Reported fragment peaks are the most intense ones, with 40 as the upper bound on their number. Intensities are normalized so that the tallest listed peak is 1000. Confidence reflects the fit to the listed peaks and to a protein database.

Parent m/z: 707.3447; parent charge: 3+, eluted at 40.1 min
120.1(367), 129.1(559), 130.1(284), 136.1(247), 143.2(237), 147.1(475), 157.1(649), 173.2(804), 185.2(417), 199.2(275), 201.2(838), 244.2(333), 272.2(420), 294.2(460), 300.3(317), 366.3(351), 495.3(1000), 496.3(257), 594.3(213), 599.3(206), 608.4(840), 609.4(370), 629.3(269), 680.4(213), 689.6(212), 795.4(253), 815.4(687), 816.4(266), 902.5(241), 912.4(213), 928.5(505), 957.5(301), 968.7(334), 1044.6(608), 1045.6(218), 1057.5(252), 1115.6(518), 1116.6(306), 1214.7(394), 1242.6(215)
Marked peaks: y1 147.1 | y2 294.2 | y7 795.4 | y15 3+ 608.4 | y16 2+ 968.7 | b2 185.2 | b10 2+ 599.3 | y1-H2O 129.1 | a2 157.1 | Imm-F 120.1 | Imm-Y 136.1
Best match: ALLNNSHFYHQAVTDDFK
Certainty: probable, 90%
Calculated mass: 2119.0123 Da
Precursor mass error: -0.0 ppm
Bond coverage: 6 of 17
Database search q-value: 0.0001
Source protein: Dihydrolipoyl dehydrogenase (A0A913XU62)
Species: Exaiptasia diaphana
Order not fixed by the main ion series: A1-L2, N4-H10, A12-D16

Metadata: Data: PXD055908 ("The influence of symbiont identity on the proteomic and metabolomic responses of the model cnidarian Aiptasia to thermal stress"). Organism of origin: Exaiptasia diaphana. The sample: material: host tissue fraction (symbionts removed). Proteins were cut into peptides with trypsin. The spectra come from Orbitrap Fusion Lumos, and fragmentation was by HCD. Fragment masses are of low resolution, good to about 0.5 m/z.